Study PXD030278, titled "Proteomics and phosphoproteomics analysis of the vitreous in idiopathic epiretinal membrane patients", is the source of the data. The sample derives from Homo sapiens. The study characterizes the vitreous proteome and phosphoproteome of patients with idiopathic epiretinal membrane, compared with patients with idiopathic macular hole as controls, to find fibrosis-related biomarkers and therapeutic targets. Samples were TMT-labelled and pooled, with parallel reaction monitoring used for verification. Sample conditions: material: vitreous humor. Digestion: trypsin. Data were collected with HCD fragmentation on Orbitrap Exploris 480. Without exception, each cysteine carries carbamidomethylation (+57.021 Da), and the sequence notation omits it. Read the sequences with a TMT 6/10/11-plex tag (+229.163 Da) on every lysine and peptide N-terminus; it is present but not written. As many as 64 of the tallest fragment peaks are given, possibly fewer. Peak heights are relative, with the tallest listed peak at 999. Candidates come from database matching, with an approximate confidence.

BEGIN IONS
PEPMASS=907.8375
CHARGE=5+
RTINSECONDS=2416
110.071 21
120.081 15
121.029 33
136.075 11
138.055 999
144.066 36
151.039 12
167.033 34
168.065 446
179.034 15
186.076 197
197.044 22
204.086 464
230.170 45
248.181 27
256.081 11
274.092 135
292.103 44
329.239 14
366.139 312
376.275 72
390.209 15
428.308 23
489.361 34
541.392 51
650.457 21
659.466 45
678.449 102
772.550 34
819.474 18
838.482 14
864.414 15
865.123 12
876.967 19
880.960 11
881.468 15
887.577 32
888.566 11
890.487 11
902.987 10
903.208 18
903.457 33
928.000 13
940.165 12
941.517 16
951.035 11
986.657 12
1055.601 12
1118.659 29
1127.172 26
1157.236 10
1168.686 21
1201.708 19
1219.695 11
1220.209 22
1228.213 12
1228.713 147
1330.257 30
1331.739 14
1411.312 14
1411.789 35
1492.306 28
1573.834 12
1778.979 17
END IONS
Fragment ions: 376.275 -> y1 | 489.361 -> y2 | 659.466 -> y4 | 772.550 -> y5 | 887.577 -> y6 | 329.239 -> b1 | 428.308 -> b2 | 541.392 -> b3 | 678.449 -> b4 | 650.457 -> a4 | 138.055 -> oxonium HexNAc fragment | 144.066 -> oxonium HexNAc fragment | 168.065 -> oxonium HexNAc-2H2O | 186.076 -> oxonium HexNAc-H2O | 204.086 -> oxonium HexNAc | 366.139 -> oxonium HexHexNAc | 819.474 -> Y1^3+ | 1127.172 -> Y0^2+ | 1228.713 -> Y1^2+ | 1330.257 -> Y2^2+ | 1492.306 -> Y4^2+ | 110.071 -> immonium H | 136.075 -> immonium Y | 230.170 -> whole tag
Proposed sequence: VVLHPNYSQVDIGLIK carrying about 2280 Da of N-glycan of unsettled composition, taking the precursor as the M+2 isotope peak (good)
Observed mass: 4534.151 Da